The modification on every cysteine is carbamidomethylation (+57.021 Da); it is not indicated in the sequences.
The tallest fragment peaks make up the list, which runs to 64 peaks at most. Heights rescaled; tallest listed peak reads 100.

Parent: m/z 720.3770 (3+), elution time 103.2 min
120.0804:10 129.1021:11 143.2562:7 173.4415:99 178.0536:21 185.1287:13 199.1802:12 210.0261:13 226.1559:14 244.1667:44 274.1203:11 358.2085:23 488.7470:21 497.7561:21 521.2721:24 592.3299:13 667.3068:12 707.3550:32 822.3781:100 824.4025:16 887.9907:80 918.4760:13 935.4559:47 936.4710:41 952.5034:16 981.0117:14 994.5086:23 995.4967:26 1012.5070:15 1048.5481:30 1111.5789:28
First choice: IANKPNADTSVLLN(+0.98)WYNPK
Est. probability: 99%
Modified residues: deamidation on N14
Formula: C98H151N25O30
Calculated monoisotopic mass: 2158.1059 Da
Precursor mass error: +1.5 ppm
Explained intensity: 47%
Source protein: Tudor domain-containing protein 6 (Tdrd6, F2Z429)
Position in protein: 1502-1520
Taxon: Mus musculus
Observed mass: 2158.109 Da
Marked peaks: y1-H2O = 129.1021; b2 = 185.1287; y2-H2O = 226.1559; y2 = 244.1667; y3 = 358.2085; b10-H2O++ = 497.7561; y4 = 521.2721; y5 = 707.3550; y6 = 822.3781; y7 = 935.4559; b10 = 1012.5070; y8 = 1048.5481; b11 = 1111.5789

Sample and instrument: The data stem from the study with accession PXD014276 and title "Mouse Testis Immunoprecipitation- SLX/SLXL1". The specimen is from Mus musculus. Protease for the digest: trypsin. Dissociation method: HCD.